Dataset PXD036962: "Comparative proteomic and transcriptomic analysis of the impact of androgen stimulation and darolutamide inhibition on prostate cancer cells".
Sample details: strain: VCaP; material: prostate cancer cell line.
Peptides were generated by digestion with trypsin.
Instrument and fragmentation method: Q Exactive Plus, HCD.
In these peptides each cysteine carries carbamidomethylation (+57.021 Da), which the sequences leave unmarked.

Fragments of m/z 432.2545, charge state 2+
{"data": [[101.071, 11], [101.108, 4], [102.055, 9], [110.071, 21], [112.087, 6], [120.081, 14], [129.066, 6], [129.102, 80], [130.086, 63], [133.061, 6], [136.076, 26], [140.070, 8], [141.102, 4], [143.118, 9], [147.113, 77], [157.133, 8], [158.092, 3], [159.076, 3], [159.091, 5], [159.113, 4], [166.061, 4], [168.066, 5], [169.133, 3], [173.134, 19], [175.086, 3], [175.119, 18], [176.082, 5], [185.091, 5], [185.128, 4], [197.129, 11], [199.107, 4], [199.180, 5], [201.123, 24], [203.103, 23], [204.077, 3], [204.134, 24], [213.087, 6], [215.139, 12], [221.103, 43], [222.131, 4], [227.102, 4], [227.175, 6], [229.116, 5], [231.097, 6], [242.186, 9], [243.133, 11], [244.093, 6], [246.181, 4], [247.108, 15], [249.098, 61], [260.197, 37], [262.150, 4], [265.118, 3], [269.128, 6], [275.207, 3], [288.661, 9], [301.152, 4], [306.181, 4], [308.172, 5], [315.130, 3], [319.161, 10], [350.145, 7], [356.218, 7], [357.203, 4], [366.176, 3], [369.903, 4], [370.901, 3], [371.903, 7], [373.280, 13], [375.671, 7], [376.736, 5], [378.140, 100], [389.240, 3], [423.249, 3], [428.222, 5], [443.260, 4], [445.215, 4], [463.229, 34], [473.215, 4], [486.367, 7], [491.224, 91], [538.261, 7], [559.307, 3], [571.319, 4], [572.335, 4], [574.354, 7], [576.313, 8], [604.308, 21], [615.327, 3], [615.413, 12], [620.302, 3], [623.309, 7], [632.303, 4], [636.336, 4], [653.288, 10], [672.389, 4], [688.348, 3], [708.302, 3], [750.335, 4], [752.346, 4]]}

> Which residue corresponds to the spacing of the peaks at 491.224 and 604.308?
Gap of 113.084 observed, consistent with residue mass 113.084 for leucine or isoleucine (L/I).

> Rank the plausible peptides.
  (pyro)-QHEIILK (firm, 99%)

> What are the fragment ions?
ion	m/z
imm Q	101.071
imm K	101.108
imm E	102.055
imm H	110.071
y1-H2O	129.102
y1-NH3	130.086
y1	147.113
internal II-CO	199.180
internal EI-CO	215.139
a2	221.103
internal II	227.175
y2-H2O	242.186
internal EI	243.133
b2	249.098
y2	260.197
a3	350.145
internal EII	356.218
y3	373.280
y6^2	376.736
b3	378.140
p-H2O^2	423.249
a4	463.229
b4-H2O	473.215
y4	486.367
b4	491.224
a5	576.313
b5	604.308

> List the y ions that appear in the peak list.
y1, y2, y3, y4 and y6.

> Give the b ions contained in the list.
b2, b3, b4 and b5.